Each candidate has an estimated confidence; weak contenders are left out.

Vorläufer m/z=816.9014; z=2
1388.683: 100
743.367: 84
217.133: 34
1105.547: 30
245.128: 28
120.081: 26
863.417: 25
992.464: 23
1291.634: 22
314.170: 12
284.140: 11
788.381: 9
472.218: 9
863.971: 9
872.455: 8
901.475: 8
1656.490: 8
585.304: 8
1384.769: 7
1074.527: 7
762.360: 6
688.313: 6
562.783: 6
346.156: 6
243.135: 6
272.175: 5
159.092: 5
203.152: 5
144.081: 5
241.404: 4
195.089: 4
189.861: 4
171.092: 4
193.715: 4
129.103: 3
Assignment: FPPWLETWLQC[Carbamidomethyl]R (confidence 99%)
Mods: carbamidomethylation on C11
Formula: C78H109N19O18S
Precursor error: -2.2 ppm
Cleavages seen: 7 of 11
From protein: Metalloreductase STEAP2 (STEAP2, Q8NFT2)
Protein positions: 291-302
Residues the ladder does not order: W8-R12
Ion assignments:
* 762.360 = y5
* 863.417 = y6
* 992.464 = y7
* 1105.547 = y8
* 1291.634 = y9
* 1388.683 = y10
* 743.367 = y11++
* 245.128 = b2
* 217.133 = a2
* 243.135 = internal-LE
* 284.140 = internal-PW
* 120.081 = immonium F
* 159.092 = immonium W

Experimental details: The sample was taken from Homo sapiens. The sample: run type: fraction series; strain: MHCC97H; material: cells; health: hepatocellular carcinoma; method: Q Exactive, data-dependent LC-MS/MS; fraction: fraction 21. How were the ions fragmented? By HCD.